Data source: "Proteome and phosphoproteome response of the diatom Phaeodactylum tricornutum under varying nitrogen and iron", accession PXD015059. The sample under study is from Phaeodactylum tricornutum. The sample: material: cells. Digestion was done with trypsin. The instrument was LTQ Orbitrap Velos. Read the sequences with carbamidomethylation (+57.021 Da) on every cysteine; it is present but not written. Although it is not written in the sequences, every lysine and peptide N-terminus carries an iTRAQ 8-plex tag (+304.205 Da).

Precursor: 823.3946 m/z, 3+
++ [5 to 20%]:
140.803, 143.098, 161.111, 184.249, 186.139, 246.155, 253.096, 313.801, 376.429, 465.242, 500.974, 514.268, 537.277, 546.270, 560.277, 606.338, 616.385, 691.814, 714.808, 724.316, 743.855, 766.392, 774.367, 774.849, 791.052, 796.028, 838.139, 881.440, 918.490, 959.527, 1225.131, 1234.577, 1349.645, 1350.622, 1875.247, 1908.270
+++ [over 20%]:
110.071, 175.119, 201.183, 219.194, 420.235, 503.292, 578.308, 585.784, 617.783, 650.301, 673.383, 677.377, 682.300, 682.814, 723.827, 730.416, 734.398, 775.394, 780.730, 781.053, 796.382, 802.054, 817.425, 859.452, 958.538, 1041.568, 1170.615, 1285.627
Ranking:
#1 DTGVGM[Oxidation]THDEM[Oxidation]VENLGTVAR	secure, 99%
Modifications: oxidation on M6 and oxidation on M11; Molecular formula: C93[13C]7H166N29[15N]O38S2; Calculated monoisotopic mass: 2467.1626 Da; Bonds covered: 16 of 19; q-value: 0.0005; Organism: Phaeodactylum tricornutum; Neutral mass: 2467.162 Da
Ions assigned: 175.119 y1 | 246.155 y2 | 503.292 y5 | 616.385 y6 | 730.416 y7 | 859.452 y8 | 958.538 y9 | 1349.645 y12 | 743.855 y13(2+) | 420.235 b1 | 578.308 b3 | 677.377 b4 | 734.398 b5 | 881.440 b6 | 560.277 b8(2+) | 1234.577 b9 | 617.783 b9(2+) | 682.300 b10(2+) | 1041.568 y10-CH4SO | 1170.615 y11-CH4SO | 110.071 imm. H